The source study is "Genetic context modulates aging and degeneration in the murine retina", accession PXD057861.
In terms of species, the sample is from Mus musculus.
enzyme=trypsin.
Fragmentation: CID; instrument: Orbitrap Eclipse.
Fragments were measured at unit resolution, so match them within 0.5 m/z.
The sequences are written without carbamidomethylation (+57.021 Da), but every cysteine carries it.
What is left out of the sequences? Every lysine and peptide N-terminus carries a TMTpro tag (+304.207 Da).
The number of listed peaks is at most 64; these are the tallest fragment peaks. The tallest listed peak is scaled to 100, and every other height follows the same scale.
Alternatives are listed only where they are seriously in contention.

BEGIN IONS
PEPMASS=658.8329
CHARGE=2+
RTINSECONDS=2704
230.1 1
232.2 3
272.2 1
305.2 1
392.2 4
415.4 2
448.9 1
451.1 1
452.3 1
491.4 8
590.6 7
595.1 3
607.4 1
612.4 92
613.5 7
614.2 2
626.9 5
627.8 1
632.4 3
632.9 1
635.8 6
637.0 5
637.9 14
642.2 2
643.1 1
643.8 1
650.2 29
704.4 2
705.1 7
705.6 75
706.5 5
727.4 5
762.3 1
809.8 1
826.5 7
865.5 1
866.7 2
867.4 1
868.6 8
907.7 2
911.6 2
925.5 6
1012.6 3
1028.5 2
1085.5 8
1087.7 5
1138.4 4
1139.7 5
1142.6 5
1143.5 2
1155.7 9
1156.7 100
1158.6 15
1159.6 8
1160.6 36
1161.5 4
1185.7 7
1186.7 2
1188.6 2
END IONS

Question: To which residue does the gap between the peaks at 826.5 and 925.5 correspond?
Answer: gap=99.0; residue=valine (V); residue mass=99.1

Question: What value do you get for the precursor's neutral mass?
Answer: Computed: 1315.651 Da. Method: (m/z − 1.00728) × 2.

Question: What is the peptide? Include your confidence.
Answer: SVVDYCNR (99%)

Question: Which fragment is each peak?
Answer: 612.4 (y4), 705.6 (b4), 650.2 (precursor-18^2), 491.4 (b2), 868.6 (b5), 826.5 (y6), 613.5 (y4 M+1), 590.6 (b3), 925.5 (y7), 706.5 (b4 M+1), 1142.6 (b7), 727.4 (y5), 392.2 (b1), 1028.5 (b6), 1143.5 (b7 M+1), 907.7 (y7-18)

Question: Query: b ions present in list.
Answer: b1, b2, b3, b4, b5, b6 and b7.